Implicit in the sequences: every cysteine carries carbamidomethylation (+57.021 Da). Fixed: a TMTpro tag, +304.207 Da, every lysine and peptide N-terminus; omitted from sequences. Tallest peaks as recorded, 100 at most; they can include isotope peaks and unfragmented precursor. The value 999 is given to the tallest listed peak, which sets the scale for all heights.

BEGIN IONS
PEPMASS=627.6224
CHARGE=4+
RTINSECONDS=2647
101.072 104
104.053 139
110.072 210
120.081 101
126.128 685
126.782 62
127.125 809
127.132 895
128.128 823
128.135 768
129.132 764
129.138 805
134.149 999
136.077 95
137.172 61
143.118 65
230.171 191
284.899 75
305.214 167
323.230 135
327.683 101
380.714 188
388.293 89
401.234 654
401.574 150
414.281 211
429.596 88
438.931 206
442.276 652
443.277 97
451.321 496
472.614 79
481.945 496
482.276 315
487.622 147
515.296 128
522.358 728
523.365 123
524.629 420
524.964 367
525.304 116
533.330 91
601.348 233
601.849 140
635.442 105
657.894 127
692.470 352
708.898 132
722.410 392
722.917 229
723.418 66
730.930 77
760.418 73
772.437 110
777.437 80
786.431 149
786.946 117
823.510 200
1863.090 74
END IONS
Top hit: HPDKDLEQLMGIAK, 99%
Elemental formula: C93[13C]21H190N22[15N]6O31S
Share of listed intensity explained: 86%
Cleavages seen: 11 of 13
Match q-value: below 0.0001
Matched peaks: 101.072: immonium Q, 104.053: immonium M, 110.072: immonium H, 126.128: reporter, 127.125: reporter, 127.132: reporter, 128.128: reporter, 128.135: reporter, 129.132: reporter, 129.138: reporter, 134.149: reporter, 305.214: cleaved tag, 327.683: b3²⁺, 401.234: b5³⁺, 414.281: a1, 438.931: b6³⁺, 442.276: b1, 443.277: b1 13C, 451.321: y1, 481.945: b7³⁺, 482.276: b7³⁺ 13C, 522.358: y2, 523.365: y2 13C, 524.629: b8³⁺, 524.964: b8³⁺ 13C, 601.348: b5²⁺, 601.849: b5²⁺ 13C, 635.442: y3, 657.894: b6²⁺, 692.470: y4, 722.410: b7²⁺, 722.917: b7²⁺ 13C, 723.418: b7²⁺ 13C2, 760.418: internal PDKD, 777.437: b8-H2O²⁺, 786.431: b8²⁺, 823.510: y5

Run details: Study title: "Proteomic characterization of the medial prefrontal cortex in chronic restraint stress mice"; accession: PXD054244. The sample originates from Mus musculus. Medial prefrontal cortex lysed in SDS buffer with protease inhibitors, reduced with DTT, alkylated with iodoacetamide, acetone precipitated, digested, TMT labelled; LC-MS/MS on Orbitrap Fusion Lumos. Sample conditions: material: medial prefrontal cortex. The peptides result from digestion with trypsin. For these measurements the instrument was Orbitrap Fusion Lumos.